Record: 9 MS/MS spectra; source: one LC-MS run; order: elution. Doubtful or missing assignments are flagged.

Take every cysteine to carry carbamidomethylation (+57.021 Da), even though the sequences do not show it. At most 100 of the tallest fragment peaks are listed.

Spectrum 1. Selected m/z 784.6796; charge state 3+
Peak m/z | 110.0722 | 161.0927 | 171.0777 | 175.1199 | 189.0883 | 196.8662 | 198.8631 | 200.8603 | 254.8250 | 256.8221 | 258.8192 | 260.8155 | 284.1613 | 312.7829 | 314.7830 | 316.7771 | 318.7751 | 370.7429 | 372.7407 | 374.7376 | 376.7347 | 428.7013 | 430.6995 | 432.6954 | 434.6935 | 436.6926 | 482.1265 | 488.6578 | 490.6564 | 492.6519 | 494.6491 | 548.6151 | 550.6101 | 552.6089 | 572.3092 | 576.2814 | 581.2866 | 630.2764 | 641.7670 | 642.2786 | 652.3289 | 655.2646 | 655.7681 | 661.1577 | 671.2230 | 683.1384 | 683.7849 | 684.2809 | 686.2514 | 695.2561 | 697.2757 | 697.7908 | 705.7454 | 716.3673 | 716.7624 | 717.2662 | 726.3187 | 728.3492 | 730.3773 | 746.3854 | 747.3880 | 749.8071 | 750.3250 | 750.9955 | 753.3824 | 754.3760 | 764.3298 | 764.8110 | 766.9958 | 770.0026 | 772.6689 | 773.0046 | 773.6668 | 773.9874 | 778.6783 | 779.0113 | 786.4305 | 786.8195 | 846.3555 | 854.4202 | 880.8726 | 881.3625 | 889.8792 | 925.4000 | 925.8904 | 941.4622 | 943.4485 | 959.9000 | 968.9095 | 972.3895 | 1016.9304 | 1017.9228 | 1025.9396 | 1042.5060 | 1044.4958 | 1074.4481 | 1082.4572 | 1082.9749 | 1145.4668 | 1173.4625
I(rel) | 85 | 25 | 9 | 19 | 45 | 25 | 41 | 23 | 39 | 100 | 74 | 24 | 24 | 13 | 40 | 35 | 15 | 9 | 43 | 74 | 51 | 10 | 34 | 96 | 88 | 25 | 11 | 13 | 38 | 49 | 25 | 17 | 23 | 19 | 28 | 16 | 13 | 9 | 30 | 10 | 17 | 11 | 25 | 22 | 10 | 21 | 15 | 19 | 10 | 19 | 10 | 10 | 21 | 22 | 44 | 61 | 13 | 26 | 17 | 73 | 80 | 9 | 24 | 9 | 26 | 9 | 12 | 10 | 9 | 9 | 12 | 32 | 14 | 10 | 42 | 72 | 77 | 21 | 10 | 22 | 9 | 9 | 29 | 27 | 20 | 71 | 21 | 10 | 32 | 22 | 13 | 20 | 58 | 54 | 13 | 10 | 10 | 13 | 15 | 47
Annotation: 110.0722 is immonium H, 779.0113 is precursor-NH3 3+, 941.4622 is y9, 1025.9396 is y20 2+, 1042.5060 is y10, 1173.4625 is b12, 189.0883 is b2, 778.6783 is precursor-H2O 3+, 968.9095 is y19 2+, 889.8792 is y17 2+, 925.4000 is y18 2+, 753.3824 is y7, 161.0927 is a2, 655.7681 is b13 2+, 750.3250 is y14-H2O 2+, 284.1613 is b3-H2O, 854.4202 is y8, 972.3895 is b10, 175.1199 is y1, 652.3289 is y6, 1145.4668 is a12, 581.2866 is y11-H2O 2+, 1016.9304 is y20-H2O 2+, 846.3555 is y16 2+, 697.2757 is b14-H2O 2+, 1082.4572 is y21 2+, 959.9000 is y19-H2O 2+, 880.8726 is y17-H2O 2+, 881.3625 is y17-NH3 2+, 750.9955 is y22 3+, 171.0777 is b2-H2O, 749.8071 is b15 2+
Best hit: TSINSASSSDSNHTSTTTTTSSR, carrying a sodium ion in place of a proton (+21.982 Da) at an undetermined site
Probability correct: 90%

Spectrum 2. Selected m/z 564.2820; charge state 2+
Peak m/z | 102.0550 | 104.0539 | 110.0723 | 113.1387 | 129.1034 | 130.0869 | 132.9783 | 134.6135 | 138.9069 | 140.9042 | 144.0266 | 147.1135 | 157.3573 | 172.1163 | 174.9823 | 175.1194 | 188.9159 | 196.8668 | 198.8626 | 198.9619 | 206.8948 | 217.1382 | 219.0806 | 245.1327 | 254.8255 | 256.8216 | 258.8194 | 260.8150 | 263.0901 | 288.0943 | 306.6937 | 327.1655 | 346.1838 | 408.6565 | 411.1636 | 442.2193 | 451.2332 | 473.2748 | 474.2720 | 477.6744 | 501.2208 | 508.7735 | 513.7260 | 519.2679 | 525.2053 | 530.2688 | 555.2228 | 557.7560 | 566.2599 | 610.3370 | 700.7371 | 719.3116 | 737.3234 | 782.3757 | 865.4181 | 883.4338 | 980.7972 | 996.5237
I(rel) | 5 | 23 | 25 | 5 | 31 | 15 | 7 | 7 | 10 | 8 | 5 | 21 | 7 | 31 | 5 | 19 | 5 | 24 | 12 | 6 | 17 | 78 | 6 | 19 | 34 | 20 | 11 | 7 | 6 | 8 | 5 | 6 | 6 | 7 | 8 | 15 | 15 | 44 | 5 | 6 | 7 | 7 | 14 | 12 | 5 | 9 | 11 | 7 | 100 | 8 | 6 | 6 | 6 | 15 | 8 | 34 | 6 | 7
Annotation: 217.1382 is a2, 473.2748 is y5, 883.4338 is y9, 129.1034 is y1-H2O, 110.0723 is immonium H, 104.0539 is immonium M, 147.1135 is y1, 245.1327 is b2, 130.0869 is y1-NH3, 442.2193 is y9 2+, 782.3757 is y8, 865.4181 is y9-H2O, 411.1636 is int TGDH, 610.3370 is y6, 996.5237 is y10, 346.1838 is b3, 327.1655 is int PGTA
Best hit: MLTGDHPGTAK
Probability correct: 99%
Chemical formula: C47H78N14O16S
Residues whose order the peaks leave open: G4-D5, P7-A10

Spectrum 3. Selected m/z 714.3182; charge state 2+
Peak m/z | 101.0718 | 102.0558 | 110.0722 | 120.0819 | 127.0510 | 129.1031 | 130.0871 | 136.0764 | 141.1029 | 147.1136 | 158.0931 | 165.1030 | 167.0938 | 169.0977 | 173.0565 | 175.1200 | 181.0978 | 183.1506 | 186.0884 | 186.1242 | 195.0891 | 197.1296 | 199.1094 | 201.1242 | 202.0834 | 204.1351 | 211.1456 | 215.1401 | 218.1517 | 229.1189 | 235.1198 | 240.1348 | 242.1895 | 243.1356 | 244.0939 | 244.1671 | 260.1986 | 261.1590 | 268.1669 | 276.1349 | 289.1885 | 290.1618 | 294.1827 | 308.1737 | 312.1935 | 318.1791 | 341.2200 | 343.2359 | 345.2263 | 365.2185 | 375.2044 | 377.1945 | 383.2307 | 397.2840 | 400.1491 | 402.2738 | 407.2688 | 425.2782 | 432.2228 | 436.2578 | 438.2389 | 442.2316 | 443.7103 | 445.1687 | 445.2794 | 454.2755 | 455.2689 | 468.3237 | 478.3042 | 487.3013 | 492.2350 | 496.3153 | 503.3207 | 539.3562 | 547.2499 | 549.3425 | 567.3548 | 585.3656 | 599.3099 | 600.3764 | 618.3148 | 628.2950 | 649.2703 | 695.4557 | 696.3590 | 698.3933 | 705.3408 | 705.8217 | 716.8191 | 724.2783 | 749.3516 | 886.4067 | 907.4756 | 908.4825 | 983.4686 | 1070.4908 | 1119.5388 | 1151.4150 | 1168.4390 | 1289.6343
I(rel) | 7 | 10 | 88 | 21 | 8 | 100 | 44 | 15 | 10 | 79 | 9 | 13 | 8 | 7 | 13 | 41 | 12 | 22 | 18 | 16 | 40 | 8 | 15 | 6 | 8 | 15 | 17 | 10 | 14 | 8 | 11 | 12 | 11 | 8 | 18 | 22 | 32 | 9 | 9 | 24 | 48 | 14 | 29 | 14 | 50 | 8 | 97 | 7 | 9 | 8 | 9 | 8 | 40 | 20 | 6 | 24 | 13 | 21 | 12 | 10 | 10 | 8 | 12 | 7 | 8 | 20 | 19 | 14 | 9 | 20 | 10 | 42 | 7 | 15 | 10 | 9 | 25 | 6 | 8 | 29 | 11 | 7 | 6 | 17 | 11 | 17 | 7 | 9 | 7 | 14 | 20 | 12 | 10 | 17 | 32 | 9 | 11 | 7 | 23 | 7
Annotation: 129.1031 is y1-H2O, 110.0722 is immonium H, 147.1136 is y1, 130.0871 is y1-NH3, 260.1986 is y2, 983.4686 is y8, 1168.4390 is b11, 749.3516 is y6, 244.0939 is b3, 724.2783 is int PHMDNE, 173.0565 is b2, 443.7103 is y7 2+, 886.4067 is y7, 618.3148 is y5, 242.1895 is y2-H2O, 102.0558 is immonium E, 492.2350 is y8 2+, 1070.4908 is y9, 628.2950 is y11 2+, 445.1687 is b5, 1151.4150 is b11-NH3
Best hit: GDANSPHMDNEIK
Probability correct: 99%
Chemical formula: C57H90N18O23S
Residues whose order the peaks leave open: G1-D2, D9-E11

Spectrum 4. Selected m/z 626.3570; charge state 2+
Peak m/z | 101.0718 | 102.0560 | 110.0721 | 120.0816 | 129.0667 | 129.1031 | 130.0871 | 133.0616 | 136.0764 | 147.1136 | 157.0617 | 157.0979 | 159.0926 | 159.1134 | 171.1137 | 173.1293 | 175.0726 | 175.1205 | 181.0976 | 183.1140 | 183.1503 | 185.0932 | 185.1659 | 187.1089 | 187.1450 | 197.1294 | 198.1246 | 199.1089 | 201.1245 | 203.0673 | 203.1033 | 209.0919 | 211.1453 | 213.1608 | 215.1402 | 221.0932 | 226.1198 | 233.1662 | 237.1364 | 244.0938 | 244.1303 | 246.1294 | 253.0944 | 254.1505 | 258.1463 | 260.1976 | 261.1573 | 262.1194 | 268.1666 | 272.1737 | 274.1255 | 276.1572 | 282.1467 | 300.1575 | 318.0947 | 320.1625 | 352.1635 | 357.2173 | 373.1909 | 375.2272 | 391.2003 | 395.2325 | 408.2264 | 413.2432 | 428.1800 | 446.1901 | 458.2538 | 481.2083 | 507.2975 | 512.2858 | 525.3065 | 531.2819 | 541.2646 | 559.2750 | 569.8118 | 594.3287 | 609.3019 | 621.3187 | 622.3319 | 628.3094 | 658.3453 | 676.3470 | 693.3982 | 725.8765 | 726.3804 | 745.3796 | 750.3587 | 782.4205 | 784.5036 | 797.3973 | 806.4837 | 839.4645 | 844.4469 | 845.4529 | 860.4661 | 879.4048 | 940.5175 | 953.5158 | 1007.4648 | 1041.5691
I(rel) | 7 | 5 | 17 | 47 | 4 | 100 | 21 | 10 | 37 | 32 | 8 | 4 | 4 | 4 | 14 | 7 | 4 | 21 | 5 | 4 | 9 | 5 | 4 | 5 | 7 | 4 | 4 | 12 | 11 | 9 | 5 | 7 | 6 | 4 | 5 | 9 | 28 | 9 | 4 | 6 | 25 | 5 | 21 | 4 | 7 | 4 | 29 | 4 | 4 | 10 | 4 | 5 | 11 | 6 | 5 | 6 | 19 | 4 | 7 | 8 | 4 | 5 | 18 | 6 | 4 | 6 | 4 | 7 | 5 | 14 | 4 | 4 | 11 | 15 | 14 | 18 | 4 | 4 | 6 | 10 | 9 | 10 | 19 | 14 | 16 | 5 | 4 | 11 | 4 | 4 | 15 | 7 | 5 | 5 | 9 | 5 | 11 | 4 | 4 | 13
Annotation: 129.1031 is y1-H2O, 147.1136 is y1, 130.0871 is y1-NH3, 110.0721 is immonium H, 726.3804 is y6, 569.8118 is y10 2+, 512.2858 is y4, 1041.5691 is y9, 940.5175 is y8, 183.1503 is a2, 375.2272 is y3, 839.4645 is y7, 258.1463 is y2-H2O, 211.1453 is b2, 413.2432 is b4, 395.2325 is b4-H2O, 276.1572 is y2, 102.0560 is immonium E, 609.3019 is y5-H2O, 357.2173 is y3-H2O
Best hit: IPTTLVDHVEK
Probability correct: 99%
Chemical formula: C56H94N14O18
Residues whose order the peaks leave open: V6-D7

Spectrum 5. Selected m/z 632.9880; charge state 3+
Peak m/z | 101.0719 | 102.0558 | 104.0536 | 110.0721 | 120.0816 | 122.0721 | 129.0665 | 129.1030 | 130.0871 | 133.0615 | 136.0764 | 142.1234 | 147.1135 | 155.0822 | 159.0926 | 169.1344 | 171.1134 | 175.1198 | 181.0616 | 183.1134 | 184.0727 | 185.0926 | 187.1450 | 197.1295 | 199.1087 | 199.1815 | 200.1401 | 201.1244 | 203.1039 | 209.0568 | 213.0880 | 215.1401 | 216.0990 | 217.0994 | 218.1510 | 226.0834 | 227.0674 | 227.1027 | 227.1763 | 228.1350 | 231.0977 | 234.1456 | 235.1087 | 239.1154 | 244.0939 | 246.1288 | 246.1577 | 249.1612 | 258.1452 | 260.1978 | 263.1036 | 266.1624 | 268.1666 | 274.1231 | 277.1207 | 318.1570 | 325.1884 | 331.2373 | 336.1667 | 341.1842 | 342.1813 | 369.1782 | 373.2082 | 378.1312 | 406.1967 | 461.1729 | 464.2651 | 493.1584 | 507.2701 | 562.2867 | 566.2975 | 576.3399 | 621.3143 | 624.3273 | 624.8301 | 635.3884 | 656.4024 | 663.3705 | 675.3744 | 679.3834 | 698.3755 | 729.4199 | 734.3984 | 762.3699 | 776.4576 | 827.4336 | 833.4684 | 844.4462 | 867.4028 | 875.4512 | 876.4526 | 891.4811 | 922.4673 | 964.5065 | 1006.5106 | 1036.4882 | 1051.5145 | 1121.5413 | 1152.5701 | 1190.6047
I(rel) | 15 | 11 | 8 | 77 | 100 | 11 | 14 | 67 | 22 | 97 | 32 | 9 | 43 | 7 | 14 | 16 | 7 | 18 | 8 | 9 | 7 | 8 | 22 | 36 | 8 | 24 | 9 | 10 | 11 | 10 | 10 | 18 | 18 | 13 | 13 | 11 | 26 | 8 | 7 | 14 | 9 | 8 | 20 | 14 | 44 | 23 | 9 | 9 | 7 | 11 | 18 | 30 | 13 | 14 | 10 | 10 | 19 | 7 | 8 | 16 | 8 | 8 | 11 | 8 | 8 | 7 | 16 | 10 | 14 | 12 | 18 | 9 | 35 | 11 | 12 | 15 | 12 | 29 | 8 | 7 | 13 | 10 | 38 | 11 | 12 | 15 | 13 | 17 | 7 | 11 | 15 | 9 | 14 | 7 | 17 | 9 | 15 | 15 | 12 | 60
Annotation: 120.0816 is immonium F, 110.0721 is immonium H, 1190.6047 is y10, 244.0939 is b2, 734.3984 is y6, 621.3143 is y5, 227.0674 is b2-NH3, 175.1198 is y1, 216.0990 is a2, 464.2651 is int PTHK, 101.0719 is immonium Q, 827.4336 is y14 2+, 507.2701 is y4, 833.4684 is y7, 226.0834 is b2-H2O, 102.0558 is immonium E, 318.1570 is int PTH-H2O, 246.1577 is y2, 342.1813 is int LNN, 104.0536 is immonium M, 336.1667 is int PTH, 964.5065 is y8
Best hit: DQPTHKPEMVLNNFAR
Probability correct: 99%
Chemical formula: C82H129N25O25S
Residues whose order the peaks leave open: D1-Q2, P3-K6, P7-E8, N13-F14

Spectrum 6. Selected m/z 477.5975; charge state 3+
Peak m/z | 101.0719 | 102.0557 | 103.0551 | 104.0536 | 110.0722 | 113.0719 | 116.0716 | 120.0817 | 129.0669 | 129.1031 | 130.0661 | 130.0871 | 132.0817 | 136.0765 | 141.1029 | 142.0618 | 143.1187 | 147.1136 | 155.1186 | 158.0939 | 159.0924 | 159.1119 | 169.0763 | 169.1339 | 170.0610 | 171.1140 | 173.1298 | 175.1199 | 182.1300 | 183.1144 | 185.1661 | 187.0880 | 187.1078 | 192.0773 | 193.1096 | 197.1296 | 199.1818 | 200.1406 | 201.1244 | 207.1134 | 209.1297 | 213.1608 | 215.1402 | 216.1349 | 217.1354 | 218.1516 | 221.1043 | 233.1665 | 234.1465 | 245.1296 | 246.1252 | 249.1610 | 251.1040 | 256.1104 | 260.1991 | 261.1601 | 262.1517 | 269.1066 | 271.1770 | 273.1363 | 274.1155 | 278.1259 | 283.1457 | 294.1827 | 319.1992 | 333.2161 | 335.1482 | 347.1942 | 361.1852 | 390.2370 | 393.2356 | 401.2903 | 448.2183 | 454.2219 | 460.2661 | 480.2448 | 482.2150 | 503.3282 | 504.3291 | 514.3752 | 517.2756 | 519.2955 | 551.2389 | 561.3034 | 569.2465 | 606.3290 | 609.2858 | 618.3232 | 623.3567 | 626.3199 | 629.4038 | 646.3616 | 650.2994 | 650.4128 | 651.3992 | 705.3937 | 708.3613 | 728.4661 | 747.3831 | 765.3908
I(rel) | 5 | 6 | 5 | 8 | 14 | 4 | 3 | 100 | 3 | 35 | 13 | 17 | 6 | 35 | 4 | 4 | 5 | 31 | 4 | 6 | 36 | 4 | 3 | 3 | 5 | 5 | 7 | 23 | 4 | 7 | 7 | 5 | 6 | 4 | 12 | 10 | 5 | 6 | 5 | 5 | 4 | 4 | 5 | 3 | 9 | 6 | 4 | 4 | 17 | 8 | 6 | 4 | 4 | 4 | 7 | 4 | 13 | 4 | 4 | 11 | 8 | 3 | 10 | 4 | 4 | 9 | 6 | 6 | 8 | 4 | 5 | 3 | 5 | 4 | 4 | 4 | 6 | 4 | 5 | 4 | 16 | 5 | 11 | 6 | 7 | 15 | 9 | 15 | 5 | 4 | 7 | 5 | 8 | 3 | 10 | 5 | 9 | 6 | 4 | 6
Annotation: 129.1031 is y1-H2O, 147.1136 is y1, 130.0871 is y1-NH3, 218.1516 is y2, 200.1406 is y2-H2O, 102.0557 is immonium E, 705.3937 is y7, 143.1187 is a2, 201.1244 is y2-NH3, 171.1140 is b2, 626.3199 is b7
Best hit: AVEPASAVKSSANAK as its M+1 isotope
Probability correct: 75%

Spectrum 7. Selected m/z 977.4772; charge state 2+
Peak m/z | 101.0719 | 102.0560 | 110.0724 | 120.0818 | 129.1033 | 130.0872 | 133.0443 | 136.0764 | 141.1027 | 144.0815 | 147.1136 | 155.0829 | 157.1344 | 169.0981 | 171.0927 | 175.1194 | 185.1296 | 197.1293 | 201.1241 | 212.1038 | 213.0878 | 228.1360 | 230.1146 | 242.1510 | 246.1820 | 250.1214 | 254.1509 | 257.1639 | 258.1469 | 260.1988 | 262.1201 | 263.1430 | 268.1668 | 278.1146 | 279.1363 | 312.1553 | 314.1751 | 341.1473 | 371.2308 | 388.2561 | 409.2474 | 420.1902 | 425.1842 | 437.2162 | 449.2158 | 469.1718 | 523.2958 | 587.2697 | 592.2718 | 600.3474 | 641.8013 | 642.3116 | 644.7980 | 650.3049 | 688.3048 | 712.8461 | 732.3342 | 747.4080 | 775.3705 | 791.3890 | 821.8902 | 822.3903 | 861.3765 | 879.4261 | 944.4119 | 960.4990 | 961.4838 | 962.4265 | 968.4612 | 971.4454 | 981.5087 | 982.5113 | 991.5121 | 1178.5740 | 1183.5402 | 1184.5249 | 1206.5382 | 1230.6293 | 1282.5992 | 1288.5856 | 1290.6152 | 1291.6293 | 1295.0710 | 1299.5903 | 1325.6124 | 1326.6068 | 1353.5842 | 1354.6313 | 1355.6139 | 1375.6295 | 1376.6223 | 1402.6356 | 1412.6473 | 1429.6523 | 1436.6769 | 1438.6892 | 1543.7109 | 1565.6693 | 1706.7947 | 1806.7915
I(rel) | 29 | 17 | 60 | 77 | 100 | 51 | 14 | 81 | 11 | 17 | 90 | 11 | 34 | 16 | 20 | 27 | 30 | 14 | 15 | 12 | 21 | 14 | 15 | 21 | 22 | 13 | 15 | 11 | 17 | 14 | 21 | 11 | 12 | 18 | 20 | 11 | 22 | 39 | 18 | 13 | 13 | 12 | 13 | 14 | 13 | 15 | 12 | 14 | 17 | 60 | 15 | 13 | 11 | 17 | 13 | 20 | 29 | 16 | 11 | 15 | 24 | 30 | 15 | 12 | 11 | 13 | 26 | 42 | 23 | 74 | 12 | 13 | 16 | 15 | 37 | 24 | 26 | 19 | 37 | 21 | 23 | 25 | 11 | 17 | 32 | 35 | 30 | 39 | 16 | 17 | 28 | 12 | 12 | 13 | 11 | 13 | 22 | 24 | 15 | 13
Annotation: 129.1033 is y1-H2O, 147.1136 is y1, 136.0764 is immonium Y, 120.0818 is immonium F, 971.4454 is b9, 130.0872 is y1-NH3, 1183.5402 is b11, 1282.5992 is b12, 157.1344 is a2, 185.1296 is b2, 246.1820 is y2, 1543.7109 is b14, 314.1751 is b3, 712.8461 is y12 2+, 592.2718 is b11 2+, 102.0560 is immonium E, 1706.7947 is b15, 641.8013 is b12 2+, 1429.6523 is b13, 425.1842 is int FNY, 409.2474 is y3, 982.5113 is y8 iso1, 523.2958 is y4, 981.5087 is y8, 1412.6473 is b13-NH3, 312.1553 is int PDV
Best hit: AIEVDGRDDPDVFNYVK as its M+2 isotope
Probability correct: 99%
Chemical formula: C86H130N22O30
Residues whose order the peaks leave open: A1-I2, V4-D5, G6-D9, P10-D11

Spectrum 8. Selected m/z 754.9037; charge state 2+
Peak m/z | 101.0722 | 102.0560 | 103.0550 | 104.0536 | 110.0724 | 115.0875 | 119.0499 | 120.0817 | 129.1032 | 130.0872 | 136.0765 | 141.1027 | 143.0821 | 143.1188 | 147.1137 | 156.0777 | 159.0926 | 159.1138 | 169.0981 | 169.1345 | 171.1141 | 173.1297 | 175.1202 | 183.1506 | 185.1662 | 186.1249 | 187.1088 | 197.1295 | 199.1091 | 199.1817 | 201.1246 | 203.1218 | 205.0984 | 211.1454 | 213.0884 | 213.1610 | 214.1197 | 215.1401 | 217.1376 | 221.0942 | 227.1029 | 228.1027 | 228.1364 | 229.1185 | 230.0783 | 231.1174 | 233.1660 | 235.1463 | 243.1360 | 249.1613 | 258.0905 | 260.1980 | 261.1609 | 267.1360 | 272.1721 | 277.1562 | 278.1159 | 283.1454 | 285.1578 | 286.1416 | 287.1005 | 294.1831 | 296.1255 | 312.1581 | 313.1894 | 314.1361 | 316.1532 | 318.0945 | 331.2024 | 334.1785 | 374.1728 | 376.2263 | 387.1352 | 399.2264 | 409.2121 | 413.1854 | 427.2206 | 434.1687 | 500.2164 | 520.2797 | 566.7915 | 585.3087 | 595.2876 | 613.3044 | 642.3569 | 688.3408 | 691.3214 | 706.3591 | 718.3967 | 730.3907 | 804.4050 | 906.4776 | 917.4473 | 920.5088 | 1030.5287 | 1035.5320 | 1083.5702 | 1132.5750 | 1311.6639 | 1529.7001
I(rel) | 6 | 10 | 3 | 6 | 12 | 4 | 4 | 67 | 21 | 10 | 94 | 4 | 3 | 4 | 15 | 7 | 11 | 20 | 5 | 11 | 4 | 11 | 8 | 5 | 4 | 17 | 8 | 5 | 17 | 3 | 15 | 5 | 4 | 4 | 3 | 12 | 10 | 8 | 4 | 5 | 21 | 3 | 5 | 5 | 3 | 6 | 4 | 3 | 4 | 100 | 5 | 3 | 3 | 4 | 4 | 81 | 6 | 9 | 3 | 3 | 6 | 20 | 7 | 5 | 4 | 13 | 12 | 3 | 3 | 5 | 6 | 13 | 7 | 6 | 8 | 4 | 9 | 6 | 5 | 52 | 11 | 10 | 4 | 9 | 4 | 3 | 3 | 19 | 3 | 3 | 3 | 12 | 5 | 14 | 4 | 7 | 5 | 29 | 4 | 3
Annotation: 249.1613 is a2, 136.0765 is immonium Y, 277.1562 is b2, 120.0817 is immonium F, 520.2797 is y4, 1132.5750 is y9, 129.1032 is y1-H2O, 227.1029 is int PE, 294.1831 is y2, 706.3591 is y5, 199.1091 is int PE-CO, 147.1137 is y1, 201.1246 is int SI, 376.2263 is b3, 314.1361 is int PES, 906.4776 is y7, 173.1297 is int SI-CO, 159.0926 is immonium W, 169.1345 is int VP-CO, 566.7915 is y9 2+, 130.0872 is y1-NH3, 102.0560 is immonium E, 427.2206 is int PESI, 613.3044 is int PESIW, 296.1255 is int PES-H2O, 374.1728 is int PEF, 197.1295 is int VP, 413.1854 is int WPE
Best hit: LYVPESIWPEFK as its M+1 isotope
Probability correct: 99%
Chemical formula: C75H106N14O19
Residues whose order the peaks leave open: L1-Y2, P4-E5, S6-I7, P9-E10

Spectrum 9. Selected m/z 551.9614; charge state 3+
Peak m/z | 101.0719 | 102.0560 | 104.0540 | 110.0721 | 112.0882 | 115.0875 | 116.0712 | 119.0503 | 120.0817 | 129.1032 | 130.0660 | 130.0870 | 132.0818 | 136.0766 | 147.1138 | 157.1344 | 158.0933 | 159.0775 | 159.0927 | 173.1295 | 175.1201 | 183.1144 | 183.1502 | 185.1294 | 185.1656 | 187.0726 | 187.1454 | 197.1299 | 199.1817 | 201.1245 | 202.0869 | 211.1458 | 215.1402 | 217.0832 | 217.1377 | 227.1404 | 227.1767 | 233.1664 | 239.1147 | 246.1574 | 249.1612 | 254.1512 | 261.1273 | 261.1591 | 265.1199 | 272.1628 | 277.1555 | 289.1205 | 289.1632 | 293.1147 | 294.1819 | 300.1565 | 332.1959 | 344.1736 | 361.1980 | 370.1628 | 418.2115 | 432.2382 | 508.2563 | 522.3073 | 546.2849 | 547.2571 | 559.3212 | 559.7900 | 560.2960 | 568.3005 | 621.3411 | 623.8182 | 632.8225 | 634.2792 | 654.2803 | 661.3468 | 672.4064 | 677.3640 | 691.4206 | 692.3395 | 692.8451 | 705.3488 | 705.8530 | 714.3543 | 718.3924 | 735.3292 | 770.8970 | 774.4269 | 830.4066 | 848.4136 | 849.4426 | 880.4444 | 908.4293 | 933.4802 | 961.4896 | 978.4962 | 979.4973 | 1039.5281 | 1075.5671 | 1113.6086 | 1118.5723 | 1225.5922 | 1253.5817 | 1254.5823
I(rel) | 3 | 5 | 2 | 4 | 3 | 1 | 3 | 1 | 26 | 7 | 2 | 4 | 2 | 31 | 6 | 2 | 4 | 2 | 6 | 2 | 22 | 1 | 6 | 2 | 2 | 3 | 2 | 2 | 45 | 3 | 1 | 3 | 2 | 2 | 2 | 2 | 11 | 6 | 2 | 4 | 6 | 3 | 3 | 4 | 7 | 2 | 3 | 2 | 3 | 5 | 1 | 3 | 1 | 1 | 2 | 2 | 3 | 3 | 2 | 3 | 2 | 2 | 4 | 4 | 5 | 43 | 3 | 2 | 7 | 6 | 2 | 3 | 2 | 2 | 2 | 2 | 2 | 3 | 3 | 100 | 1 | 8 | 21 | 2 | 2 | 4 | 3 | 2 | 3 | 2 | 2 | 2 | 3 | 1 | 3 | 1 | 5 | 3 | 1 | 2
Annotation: 714.3543 is y11 2+, 199.1817 is a2, 568.3005 is y9 2+, 136.0766 is immonium Y, 175.1201 is y1, 770.8970 is y12 2+, 227.1767 is b2, 265.1199 is int LE(+21.98), 632.8225 is y10 2+, 159.0927 is immonium W, 183.1502 is int PL-CO, 249.1612 is int IY-CO, 560.2960 is y4, 1118.5723 is y9-NH3, 102.0560 is immonium E, 293.1147 is int YE, 158.0933 is y1-NH3, 559.7900 is y9-NH3 2+, 211.1458 is int PL, 432.2382 is y3, 277.1555 is int IY, 101.0719 is immonium Q, 908.4293 is y7-NH3, 705.8530 is y11-H2O 2+ iso1, 661.3468 is y5, 705.3488 is y11-H2O 2+, 112.0882 is immonium R-NH3, 623.8182 is y10-H2O 2+, 880.4444 is b7, 215.1402 is int LT, 774.4269 is y6, 197.1299 is int LT-H2O, 361.1980 is y2, 546.2849 is precursor-NH3 3+, 187.1454 is int LT-CO, 344.1736 is y2-NH3
Best hit: IIYEPLELTQAWR + a sodium ion in place of a proton (+21.982 Da) (site open)
Probability correct: 90%

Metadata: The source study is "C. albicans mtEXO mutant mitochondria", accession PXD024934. The sample is from Candida albicans. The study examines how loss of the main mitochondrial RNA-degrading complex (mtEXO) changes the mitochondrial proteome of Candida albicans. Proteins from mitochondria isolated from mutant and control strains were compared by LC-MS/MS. Experimental condition: material: isolated mitochondria; extract: FASP trypsin digest. Proteins were cut into peptides with trypsin. Instrument: LTQ Orbitrap Elite (fragmentation by HCD).